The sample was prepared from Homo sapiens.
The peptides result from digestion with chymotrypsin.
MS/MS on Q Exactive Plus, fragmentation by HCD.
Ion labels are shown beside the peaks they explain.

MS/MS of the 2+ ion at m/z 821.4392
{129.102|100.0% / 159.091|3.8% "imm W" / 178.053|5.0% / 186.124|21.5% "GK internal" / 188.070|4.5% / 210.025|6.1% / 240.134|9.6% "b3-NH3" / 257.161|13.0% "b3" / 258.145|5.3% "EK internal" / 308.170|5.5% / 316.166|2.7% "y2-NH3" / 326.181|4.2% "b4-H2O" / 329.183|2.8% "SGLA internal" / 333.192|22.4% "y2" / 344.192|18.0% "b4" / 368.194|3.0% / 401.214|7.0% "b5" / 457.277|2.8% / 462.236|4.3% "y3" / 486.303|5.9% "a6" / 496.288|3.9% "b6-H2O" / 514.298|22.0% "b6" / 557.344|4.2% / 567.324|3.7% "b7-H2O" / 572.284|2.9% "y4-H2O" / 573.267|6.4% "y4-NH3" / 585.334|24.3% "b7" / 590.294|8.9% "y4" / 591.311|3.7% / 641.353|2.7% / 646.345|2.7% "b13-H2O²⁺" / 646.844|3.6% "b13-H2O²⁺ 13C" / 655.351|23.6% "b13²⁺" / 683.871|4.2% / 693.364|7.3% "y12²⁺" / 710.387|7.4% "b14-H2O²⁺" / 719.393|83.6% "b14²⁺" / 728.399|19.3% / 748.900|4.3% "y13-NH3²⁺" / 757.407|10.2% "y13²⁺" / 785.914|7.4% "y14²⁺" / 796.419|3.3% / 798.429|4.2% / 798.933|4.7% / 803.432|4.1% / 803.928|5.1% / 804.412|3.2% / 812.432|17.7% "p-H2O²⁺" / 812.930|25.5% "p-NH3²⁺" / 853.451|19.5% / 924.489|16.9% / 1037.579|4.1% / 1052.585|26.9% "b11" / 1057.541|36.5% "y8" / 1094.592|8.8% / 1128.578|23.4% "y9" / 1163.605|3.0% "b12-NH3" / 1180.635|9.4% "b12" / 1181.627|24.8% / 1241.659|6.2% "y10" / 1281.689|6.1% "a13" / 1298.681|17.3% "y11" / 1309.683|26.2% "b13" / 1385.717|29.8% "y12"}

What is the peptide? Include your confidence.
AGKSGLAPRVDQEKW
Estimated confidence: secure
Lower-ranked matches: none in contention

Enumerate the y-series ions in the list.
y2, y3, y4, y8, y9, y10, y11, y12, y13 and y14.

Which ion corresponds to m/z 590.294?
That's y4 at m/z 590.294, in other words the last 4 residues (QEKW), charge 1+.